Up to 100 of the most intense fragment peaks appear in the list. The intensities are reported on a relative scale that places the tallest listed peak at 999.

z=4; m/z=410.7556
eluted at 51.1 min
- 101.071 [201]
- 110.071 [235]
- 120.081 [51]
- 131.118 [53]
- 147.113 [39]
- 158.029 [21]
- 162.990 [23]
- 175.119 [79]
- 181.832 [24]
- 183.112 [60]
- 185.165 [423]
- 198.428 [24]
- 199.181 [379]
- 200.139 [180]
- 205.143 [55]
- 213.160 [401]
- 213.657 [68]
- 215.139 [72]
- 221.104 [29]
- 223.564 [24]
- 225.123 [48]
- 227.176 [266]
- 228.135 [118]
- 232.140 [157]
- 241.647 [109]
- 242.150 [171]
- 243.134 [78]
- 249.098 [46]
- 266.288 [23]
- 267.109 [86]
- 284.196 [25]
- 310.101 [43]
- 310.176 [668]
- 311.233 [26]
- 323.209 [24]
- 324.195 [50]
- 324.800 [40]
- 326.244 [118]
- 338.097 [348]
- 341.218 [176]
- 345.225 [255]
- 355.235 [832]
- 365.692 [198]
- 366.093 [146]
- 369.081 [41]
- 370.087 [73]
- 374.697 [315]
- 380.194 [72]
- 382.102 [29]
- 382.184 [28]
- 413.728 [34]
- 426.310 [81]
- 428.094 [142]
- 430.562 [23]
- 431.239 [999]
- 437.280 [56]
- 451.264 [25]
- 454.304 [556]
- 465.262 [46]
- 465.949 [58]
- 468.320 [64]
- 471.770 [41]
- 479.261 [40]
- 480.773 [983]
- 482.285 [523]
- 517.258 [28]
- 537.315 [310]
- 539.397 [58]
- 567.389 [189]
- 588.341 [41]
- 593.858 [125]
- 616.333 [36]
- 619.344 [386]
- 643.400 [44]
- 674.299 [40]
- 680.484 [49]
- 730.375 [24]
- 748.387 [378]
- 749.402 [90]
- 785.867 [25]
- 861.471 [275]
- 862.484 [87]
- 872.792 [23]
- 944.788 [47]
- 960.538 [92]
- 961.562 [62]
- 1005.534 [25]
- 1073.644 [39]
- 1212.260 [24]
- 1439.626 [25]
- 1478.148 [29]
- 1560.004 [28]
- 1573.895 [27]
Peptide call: LLQVLIVLEHHLGR (99%)
Modified residues: none
Calculated mass: 1638.9933 Da
Precursor mass error: -0.0 ppm
Explained intensity: 81%
Backbone bonds with an ion: 12 of 13
Precursor neutral mass: 1638.993 Da
Order not shown by the fragments: none
Fragment ions: 101.07 Imm-Q, 110.07 Imm-H, 175.12 y1, 185.17 int(VL-CO), 199.18 a2, 200.14 int(QV-CO), 213.16 int(VL), 215.14 int(LE-CO), 225.12 int(LE-H2O), 227.18 b2, 228.14 int(QV), 232.14 y2, 241.65 y4++, 242.15 int(LQ), 243.13 int(LE), 249.10 int(EH-H2O), 267.11 int(EH), 310.18 y5++, 326.24 int(VLI), 341.22 int(LQV), 345.23 y3, 355.24 b3, 365.69 y6-H2O++, 374.70 y6++, 380.19 int(LEH), 426.31 a4, 431.24 y7++, 437.28 b4-NH3, 454.30 b4, 465.26 y4-NH3, 471.77 y8-H2O++, 479.26 int(VLEH), 480.77 y8++, 482.29 y4, 537.32 y9++, 539.40 a5, 567.39 b5, 593.86 y10++, 619.34 y5, 730.38 y6-H2O, 748.39 y6, 861.47 y7, 960.54 y8

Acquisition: organism=Homo sapiens. Proteins were cut into peptides with trypsin. The spectra were recorded with HCD fragmentation.